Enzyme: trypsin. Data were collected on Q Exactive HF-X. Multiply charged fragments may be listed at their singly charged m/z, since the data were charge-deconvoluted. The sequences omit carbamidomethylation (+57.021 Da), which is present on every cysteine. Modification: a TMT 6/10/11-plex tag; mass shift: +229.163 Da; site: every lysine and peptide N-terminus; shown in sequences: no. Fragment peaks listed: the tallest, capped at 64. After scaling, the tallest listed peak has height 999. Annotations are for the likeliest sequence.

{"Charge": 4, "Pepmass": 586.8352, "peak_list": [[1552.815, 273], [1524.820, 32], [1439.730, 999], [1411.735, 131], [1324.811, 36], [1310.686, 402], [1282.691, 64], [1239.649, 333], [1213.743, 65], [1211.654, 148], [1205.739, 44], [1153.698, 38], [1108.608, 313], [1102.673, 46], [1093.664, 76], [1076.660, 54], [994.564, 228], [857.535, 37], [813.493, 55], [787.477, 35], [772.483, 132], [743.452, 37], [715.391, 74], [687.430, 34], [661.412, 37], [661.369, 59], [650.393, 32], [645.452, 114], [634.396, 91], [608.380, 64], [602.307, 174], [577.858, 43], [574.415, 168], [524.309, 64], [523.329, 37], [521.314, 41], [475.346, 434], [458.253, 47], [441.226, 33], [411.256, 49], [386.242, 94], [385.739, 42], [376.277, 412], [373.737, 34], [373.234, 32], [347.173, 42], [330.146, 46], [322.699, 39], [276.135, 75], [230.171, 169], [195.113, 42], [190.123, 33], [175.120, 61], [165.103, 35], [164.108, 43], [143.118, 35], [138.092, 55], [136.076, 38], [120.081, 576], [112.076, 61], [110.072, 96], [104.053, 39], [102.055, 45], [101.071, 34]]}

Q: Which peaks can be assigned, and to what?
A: 102.055 -> immonium E, 104.053 -> immonium M, 120.081 -> immonium F, 136.076 -> immonium Y, 230.171 -> tag ion, 376.277 -> y1, 475.346 -> y2, 574.415 -> y3, 645.452 -> y4, 994.564 -> b4, 1108.608 -> b5, 1211.654 -> a6, 1239.649 -> b6, 1282.691 -> a7, 1310.686 -> b7, 1411.735 -> a8, 1439.730 -> b8, 1524.820 -> a9, 1552.815 -> b9

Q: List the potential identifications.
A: EKYDNMAELFAVVK
Reliability: near certain

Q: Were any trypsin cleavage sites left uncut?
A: 1, after K2.

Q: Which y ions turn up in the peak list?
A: y1, y2, y3 and y4.

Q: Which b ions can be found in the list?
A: b4, b5, b6, b7, b8 and b9.

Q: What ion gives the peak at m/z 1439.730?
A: The peak at m/z 1439.730 is b8: the first 8 residues (EKYDNMAE), charge 1+.